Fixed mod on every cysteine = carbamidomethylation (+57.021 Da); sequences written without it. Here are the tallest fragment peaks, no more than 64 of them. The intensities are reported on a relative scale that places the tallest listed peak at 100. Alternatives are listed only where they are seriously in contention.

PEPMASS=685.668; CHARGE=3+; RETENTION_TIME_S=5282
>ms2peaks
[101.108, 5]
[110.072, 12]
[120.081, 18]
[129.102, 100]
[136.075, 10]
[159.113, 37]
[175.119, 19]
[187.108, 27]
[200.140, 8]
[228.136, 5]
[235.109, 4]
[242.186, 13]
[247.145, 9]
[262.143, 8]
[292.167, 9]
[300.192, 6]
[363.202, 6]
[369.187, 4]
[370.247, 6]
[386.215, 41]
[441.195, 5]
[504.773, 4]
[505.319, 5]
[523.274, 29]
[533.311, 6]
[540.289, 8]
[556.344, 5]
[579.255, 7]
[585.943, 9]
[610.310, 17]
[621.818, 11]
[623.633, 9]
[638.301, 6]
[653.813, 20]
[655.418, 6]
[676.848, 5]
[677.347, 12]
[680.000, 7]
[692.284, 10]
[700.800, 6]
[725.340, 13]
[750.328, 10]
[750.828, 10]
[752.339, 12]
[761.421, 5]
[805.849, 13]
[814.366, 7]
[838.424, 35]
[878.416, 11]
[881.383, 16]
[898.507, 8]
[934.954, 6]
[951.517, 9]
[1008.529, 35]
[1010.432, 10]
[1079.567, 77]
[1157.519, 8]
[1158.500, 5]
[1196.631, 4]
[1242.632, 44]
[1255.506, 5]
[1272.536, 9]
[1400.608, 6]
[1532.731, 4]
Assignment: SVLKQVQDFEENDHPNR [almost certain, 99%]
Calculated monoisotopic mass: 2053.9817 Da
Bonds covered: 14 of 16
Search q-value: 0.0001
Protein match: Cytochrome b-c1 complex subunit 1, mitochondrial (COR1, P07256)
Position in protein: 143-159
Organism: Saccharomyces cerevisiae
Neutral mass: 2053.982 Da
Stretches of unproven order: S1-V2, P15-N16
Ions assigned: {"175.12": "y1 +R", "386.22": "y3 +PN", "523.27": "y4 +H", "262.14": "y4++", "638.30": "y5 +D", "752.34": "y6 +N", "881.38": "y7 +E", "441.20": "y7++", "1010.43": "y8 +E", "1157.52": "y9 +F", "579.26": "y9++", "1272.54": "y10 +D", "1400.61": "y11 +Q", "700.80": "y11++", "750.33": "y12++ +V", "814.37": "y13++ +Q", "878.42": "y14++ +K", "585.94": "y14+++", "934.95": "y15++ +L", "623.63": "y15+++", "187.11": "b2 +SV", "300.19": "b3 +L", "556.34": "b5 +KQ", "655.42": "b6 +V", "898.51": "b8 +QD", "1532.73": "b13", "369.19": "y3-NH3", "1255.51": "y10-NH3", "692.28": "y11-NH3++", "805.85": "y13-NH3++", "159.11": "a2", "680.00": "parent-NH3+++", "200.14": "int. QV-CO", "228.14": "int. QV", "242.19": "int. LK", "370.25": "int. LKQ", "101.11": "imm. K", "110.07": "imm. H", "120.08": "imm. F", "750.83": "y12++ isotope"}

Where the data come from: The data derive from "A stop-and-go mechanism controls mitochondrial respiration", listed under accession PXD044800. The origin of the sample is Saccharomyces cerevisiae. Recorded for this sample: material: mitochondria. Proteins were proteolysed with trypsin. Source instrument: Orbitrap Exploris 480.